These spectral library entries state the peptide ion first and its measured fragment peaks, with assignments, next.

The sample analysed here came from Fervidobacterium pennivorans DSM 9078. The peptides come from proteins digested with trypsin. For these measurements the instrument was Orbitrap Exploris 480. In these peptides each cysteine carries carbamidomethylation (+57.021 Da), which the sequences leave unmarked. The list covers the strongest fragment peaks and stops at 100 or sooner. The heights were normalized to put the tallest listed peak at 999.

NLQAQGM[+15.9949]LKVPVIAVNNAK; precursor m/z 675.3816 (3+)
120.081	46	?
129.102	76	y1-H2O
136.075	30	?
141.102	17	?
147.113	16	y1
148.060	21	?
155.118	21	?
159.091	28	?
169.133	29	?
175.119	55	?
183.113	30	?
197.128	27	?
200.105	12	?
200.139	169	a2
207.113	152	?
225.098	12	?
226.552	23	?
227.102	16	?
228.134	52	b2
230.077	14	?
235.108	36	?
245.113	999	?
303.177	17	?
316.150	40	?
318.121	41	?
324.145	13	?
332.192	13	y3
356.192	28	b3
446.237	27	y4
463.275	14	y9++
473.286	45	?
483.181	12	?
488.227	17	?
530.252	23	?
544.320	55	?
545.310	30	y5
558.245	52	?
584.357	15	?
614.221	15	?
616.340	45	y6
617.358	11	?
640.325	15	?
645.274	38	?
657.364	12	?
658.336	57	?
669.254	11	?
685.259	29	?
729.424	48	y7
730.403	89	?
744.411	11	?
756.301	25	?
774.311	38	?
800.302	11	?
802.981	14	y16-CH4SO++
828.497	10	y8
831.449	27	?
834.977	23	y16++
855.440	15	?
858.501	15	?
867.517	11	?
871.323	14	?
875.370	18	?
885.351	20	?
888.468	68	?
890.503	18	?
899.000	16	y17++
903.362	161	?
908.520	12	y9-NH3
925.546	124	y9
958.393	14	?
1003.494	52	?
1006.407	23	?
1007.391	13	?
1016.388	24	?
1024.617	26	y10
1034.402	123	?
1077.444	26	?
1087.426	35	?
1099.553	14	?
1100.527	16	?
1105.440	126	?
1117.538	70	?
1152.714	11	y11
ID confidence: 0.99